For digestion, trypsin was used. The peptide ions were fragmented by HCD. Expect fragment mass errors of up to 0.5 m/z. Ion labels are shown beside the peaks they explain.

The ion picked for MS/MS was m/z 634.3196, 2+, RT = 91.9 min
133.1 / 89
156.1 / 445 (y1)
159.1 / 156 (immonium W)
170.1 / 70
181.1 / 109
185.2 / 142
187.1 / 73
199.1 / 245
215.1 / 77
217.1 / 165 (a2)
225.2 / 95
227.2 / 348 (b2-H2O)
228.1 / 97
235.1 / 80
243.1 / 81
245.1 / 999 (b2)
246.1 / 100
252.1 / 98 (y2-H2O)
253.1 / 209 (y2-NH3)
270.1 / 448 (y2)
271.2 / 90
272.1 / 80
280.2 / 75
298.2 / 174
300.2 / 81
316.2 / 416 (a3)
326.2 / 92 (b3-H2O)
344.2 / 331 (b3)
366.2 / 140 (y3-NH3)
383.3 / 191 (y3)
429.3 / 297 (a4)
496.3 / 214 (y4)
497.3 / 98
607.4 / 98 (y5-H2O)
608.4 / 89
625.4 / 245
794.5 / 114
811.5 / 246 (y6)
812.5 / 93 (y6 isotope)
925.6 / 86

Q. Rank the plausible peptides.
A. EDVIWELLNH, 0.99